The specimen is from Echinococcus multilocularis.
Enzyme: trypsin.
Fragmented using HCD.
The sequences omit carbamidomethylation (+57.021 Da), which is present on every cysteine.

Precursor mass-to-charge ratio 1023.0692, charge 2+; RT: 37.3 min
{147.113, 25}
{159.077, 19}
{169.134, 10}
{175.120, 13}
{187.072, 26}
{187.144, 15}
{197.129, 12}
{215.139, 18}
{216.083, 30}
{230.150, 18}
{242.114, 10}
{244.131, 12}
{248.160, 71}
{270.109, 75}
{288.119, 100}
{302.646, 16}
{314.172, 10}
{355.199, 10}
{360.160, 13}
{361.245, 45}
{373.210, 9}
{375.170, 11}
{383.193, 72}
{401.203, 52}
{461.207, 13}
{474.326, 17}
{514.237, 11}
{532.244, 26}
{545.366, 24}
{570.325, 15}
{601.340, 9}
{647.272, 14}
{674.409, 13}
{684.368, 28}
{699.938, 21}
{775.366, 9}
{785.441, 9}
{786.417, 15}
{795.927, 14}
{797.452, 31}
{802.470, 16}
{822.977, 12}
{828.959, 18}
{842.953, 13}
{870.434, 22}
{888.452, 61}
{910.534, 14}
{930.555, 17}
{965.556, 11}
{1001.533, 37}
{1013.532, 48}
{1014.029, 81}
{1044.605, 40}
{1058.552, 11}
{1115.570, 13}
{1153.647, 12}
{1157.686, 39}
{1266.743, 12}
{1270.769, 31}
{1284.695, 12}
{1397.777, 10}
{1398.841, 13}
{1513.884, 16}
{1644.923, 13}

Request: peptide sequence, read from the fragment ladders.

The precursor appears at m/z 1023.0692 with charge 2+; its neutral mass is 2044.124 Da.

y series, C-terminal residue first, counted from water plus a proton (19.018):
y1 147.113: +128.095 = K
y2 248.160: +101.047 = T
y3 361.245: +113.085 = L/I
y4 474.326: +113.081 = L/I
y5 545.366: +71.040 = A
y6 674.409: +129.043 = E
y7 802.470: +128.061 = Q
y8 930.555: +128.085 = K
y9 1044.605: +114.050 = N
y10 1157.686: +113.081 = L/I
y11 1270.769: +113.083 = L/I
y13 1513.884: +243.115 = a gap, perhaps D + K, or G + W, or R + S
y14 1644.923: +131.039 = M
From the final y ion to the full peptide (MH+): 400.21 = unidentified residues

Here is the b series, read from the N-terminus and starting from a proton (1.007):
b 187.072: +186.065 = a gap, perhaps W, or A + D, or E + G
b 288.119: +101.047 = T
b 401.203: +113.084 = L/I
b 532.244: +131.041 = M
b 647.272: +115.028 = D
b 775.366: +128.094 = K
b 888.452: +113.086 = L/I
b 1001.533: +113.081 = L/I
b 1115.570: +114.037 = N

That gives <gap 186.065>TLMDKLLNKQEALLTK; these steps do not settle the rest. Leu and Ile weigh the same, so both are written L.

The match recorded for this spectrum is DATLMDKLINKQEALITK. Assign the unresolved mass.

DA weighs 186.064, for the gap of 186.065.
The whole peptide comes to 2044.124 Da, against 2044.124 measured.

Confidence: 99%
Assigned peaks:
- 147.113: y_1
- 159.077: a_2
- 187.072: b_2
- 187.144: internal TL-CO
- 197.129: internal TL-H2O
- 215.139: internal TL
- 230.150: y_2-H2O
- 244.131: internal DK
- 248.160: y_2
- 270.109: b_3-H2O
- 288.119: b_3
- 314.172: internal EAL
- 360.160: internal LMD
- 361.245: y_3
- 373.210: a_4
- 375.170: internal MDK
- 383.193: b_4-H2O
- 401.203: b_4
- 461.207: internal TLMD
- 474.326: y_4
- 514.237: b_5-H2O
- 532.244: b_5
- 545.366: y_5
- 647.272: b_6
- 674.409: y_6
- 699.938: y_12++
- 775.366: b_7
- 785.441: y_7-NH3
- 786.417: b_14++
- 802.470: y_7
- 822.977: y_14++
- 842.953: b_15++
- 870.434: b_8-H2O
- 888.452: b_8
- 930.555: y_8
- 965.556: y_17++
- 1001.533: b_9
- 1044.605: y_9
- 1115.570: b_10
- 1157.686: y_10
- 1270.769: y_11
- 1513.884: y_13
- 1644.923: y_14